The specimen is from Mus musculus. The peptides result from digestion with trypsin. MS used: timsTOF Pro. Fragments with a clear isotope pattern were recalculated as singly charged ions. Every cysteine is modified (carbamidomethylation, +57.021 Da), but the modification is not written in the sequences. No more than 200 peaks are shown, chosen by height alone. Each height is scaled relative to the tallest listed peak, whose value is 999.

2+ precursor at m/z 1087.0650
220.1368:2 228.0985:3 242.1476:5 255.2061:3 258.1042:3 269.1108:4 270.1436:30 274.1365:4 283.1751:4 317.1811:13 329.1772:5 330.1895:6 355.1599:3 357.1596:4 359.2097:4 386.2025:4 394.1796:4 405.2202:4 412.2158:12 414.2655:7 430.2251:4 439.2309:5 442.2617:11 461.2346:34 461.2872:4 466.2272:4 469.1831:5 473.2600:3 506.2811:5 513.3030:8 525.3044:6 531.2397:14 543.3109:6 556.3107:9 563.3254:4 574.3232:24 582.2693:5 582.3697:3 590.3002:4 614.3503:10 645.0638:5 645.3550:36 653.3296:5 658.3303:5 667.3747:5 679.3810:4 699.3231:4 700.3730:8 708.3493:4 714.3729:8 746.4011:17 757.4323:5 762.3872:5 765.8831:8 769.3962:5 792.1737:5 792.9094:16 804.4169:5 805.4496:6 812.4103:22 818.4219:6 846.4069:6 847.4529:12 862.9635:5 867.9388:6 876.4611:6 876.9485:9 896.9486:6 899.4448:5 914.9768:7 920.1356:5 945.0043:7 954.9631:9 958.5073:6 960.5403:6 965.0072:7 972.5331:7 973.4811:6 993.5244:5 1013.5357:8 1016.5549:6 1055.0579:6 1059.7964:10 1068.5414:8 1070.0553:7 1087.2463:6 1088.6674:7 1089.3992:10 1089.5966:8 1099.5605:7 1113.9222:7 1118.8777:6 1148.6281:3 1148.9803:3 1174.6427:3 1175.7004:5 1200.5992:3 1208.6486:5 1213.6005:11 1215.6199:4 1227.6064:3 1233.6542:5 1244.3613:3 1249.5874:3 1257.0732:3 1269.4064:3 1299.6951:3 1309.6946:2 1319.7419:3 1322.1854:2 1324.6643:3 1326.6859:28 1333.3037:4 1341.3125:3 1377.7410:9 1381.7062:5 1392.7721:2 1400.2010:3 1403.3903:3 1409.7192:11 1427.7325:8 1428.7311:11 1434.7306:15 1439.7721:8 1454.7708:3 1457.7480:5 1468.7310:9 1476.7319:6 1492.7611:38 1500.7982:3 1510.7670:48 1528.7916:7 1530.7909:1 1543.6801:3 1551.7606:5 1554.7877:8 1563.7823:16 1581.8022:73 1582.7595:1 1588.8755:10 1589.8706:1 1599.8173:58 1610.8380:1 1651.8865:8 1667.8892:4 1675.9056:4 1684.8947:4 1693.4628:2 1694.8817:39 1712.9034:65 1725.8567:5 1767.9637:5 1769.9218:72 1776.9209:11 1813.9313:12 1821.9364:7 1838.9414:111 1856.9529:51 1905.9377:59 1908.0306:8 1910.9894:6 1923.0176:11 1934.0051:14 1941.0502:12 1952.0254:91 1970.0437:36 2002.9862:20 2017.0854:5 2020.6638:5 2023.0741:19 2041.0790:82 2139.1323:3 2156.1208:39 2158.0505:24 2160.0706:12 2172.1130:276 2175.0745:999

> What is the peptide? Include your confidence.
#1 FM[Oxidation]VHPAISSINLTTALGSLAN: 95%

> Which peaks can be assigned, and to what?
ion	m/z
ALG internal	242.1476
y3	317.1811
y4-18	386.2025
b3	394.1796
INLT internal	442.2617
y5	461.2346
b4	531.2397
y6-18	556.3107
y6	574.3232
y7	645.3550
b6	699.3231
b13^2+	714.3729
y8	746.4011
b7	812.4103
y9	847.4529
b17-18^2+	876.4611
b17-17^2+	876.9485
b8	899.4448
y10	960.5403
y20^2+	1013.5357
b10	1099.5605
b11	1213.6005
b12	1326.6859
b13-18	1409.7192
b13	1427.7325
b13 13C	1428.7311
b14-18	1510.7670
b14	1528.7916
b15-18	1581.8022
b15	1599.8173
b16-18	1694.8817
b16	1712.9034
b17	1769.9218
b18-18	1838.9414
b18	1856.9529
b19-18	1952.0254
b19	1970.0437
b20-18	2023.0741
b20	2041.0790

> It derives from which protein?
Symplekin (Sympk, Q80X82), residues 242 to 262.